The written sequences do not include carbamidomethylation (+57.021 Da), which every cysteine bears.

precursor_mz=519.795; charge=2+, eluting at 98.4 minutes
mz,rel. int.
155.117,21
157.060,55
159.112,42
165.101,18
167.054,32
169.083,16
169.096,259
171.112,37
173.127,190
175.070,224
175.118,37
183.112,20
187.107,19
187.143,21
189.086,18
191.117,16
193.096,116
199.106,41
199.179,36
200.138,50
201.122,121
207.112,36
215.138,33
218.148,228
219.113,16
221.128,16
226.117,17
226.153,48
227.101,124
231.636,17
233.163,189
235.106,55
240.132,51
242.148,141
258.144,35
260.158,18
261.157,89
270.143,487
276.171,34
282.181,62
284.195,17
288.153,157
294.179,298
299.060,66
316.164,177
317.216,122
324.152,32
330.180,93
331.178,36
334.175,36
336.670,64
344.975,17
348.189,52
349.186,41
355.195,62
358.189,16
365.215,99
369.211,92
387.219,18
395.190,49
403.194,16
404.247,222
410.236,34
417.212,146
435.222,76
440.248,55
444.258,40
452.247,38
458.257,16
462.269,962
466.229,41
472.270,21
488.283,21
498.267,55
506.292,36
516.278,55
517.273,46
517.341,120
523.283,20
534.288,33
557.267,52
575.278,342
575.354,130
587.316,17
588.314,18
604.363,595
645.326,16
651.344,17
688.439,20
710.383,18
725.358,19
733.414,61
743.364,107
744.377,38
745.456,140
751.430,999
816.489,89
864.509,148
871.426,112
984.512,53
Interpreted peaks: 157.060: b2-18, 159.112: SV-28 internal, 169.096: SV-18 internal, 171.112: VA internal, 175.070: b2, 187.107: SV internal, 200.138: y2-18, 201.122: y2-17, 207.112: FS-28 internal, 218.148: y2, 233.163: IF-28 internal, 235.106: FS internal, 240.132: SVA-18 internal, 258.144: SVA internal, 260.158: a3, 261.157: IF internal, 270.143: b3-18, 288.153: b3, 317.216: y3, 330.180: SIF-18 internal, 348.189: SIF internal, 387.219: y4-17, 404.247: y4, 417.212: b4-18, 435.222: b4, 604.363: y6, 733.414: y7-18, 751.430: y7, 864.509: y8
Proposed peptide: SSIFSLSVAK
Est. probability: 99%
Other contenders: none found
Mods: none; Molecular formula: C47H79N11O15; Share of listed intensity explained: 48%; Bonds covered: 6 of 9; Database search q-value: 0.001; Measured neutral mass: 1037.575 Da; Residues whose order the peaks leave open: S5-L6, A9-K10

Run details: The peptides result from digestion with trypsin. Instrument of acquisition: Q Exactive.